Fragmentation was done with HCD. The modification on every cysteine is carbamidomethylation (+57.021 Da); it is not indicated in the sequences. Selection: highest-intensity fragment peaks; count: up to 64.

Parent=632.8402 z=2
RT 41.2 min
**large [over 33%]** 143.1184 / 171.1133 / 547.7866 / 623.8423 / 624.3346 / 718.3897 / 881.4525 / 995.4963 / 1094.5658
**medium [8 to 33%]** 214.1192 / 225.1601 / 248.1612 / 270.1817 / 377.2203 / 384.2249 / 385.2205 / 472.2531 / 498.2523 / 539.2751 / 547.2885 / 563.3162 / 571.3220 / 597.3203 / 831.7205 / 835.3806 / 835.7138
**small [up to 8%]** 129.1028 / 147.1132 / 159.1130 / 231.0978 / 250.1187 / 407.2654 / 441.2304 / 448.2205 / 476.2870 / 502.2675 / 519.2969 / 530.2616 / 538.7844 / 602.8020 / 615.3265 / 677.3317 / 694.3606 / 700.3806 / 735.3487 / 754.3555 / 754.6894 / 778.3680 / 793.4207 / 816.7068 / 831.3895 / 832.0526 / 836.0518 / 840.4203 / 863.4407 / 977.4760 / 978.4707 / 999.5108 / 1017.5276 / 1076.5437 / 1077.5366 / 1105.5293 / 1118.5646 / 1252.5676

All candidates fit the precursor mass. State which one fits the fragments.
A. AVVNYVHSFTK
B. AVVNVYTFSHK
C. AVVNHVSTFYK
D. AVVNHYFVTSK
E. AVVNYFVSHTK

AVVNYFVSHTK, choice E.

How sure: very high, 99%
Marked peaks:
- y(1)-H2O, 129.1028
- a(2), 143.1184
- y(1), 147.1132
- b(2), 171.1133
- int. VN, 214.1192
- y(2), 248.1612
- b(3), 270.1817
- b(4), 384.2249
- y(3), 385.2205
- y(7)++, 441.2304
- y(4), 472.2531
- y(8)++, 498.2523
- a(5), 519.2969
- b(5)-NH3, 530.2616
- y(9)-H2O++, 538.7844
- y(9)-NH3++, 539.2751
- b(5), 547.2885
- y(9)++, 547.7866
- y(5), 571.3220
- y(10)++, 597.3203
- b(6)-NH3, 677.3317
- b(6), 694.3606
- y(6)-H2O, 700.3806
- y(6), 718.3897
- b(7), 793.4207
- y(7), 881.4525
- y(8)-NH3, 978.4707
- y(8), 995.4963
- b(9)-H2O, 999.5108
- y(9)-NH3, 1077.5366
- y(9), 1094.5658
- b(10), 1118.5646